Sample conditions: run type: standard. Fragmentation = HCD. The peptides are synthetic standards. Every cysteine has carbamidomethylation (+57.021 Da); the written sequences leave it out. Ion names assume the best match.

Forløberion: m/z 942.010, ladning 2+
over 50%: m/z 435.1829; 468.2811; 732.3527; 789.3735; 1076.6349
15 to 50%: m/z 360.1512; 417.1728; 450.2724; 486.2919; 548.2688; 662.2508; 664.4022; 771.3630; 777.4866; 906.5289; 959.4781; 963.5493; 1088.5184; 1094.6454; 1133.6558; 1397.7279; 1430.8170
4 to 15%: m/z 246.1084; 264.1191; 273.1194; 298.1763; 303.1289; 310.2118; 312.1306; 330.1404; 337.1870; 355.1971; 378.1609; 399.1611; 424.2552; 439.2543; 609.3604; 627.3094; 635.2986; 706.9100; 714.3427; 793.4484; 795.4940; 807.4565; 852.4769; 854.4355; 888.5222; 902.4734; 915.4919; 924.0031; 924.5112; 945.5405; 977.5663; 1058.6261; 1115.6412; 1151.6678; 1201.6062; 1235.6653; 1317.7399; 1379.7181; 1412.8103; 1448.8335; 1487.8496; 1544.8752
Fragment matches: 264.1191 y3, 378.1609 y5, 435.1829 y6, 548.2688 y7, 635.2986 y8, 732.3527 y9, 789.3735 y10, 959.4781 y12, 1088.5184 y13, 1201.6062 y14, 1397.7279 y16, 486.2919 b5, 795.4940 b8, 1094.6454 b11, 1151.6678 b12, 1448.8335 b15, 246.1084 y3-H2O, 303.1289 y4-H2O, 360.1512 y5-H2O, 417.1728 y6-H2O, 714.3427 y9-H2O, 771.3630 y10-H2O, 1379.7181 y16-H2O, 355.1971 b4-H2O, 468.2811 b5-H2O, 664.4022 b7-H2O, 777.4866 b8-H2O, 906.5289 b9-H2O, 963.5493 b10-H2O, 1076.6349 b11-H2O, 1133.6558 b12-H2O, 1317.7399 b14-H2O, 1430.8170 b15-H2O, 1487.8496 b16-H2O, 1544.8752 b17-H2O, 273.1194 int. GGGT, 298.1763 int. PSL, 310.2118 int. LPV, 439.2543 int. PVLE, 609.3604 int. PVLEGL
ID: VATTLPVLEGLGPSLGGGTGS - secure
PTMs: none; Molecular formula: C82H139N21O29; Theoretical neutral mass: 1882.0048 Da; Explained intensity: 80%; Bond coverage: 11 of 20; Residues the ladder does not order: V1-L5, P6-V7, G10-L11, T19-S21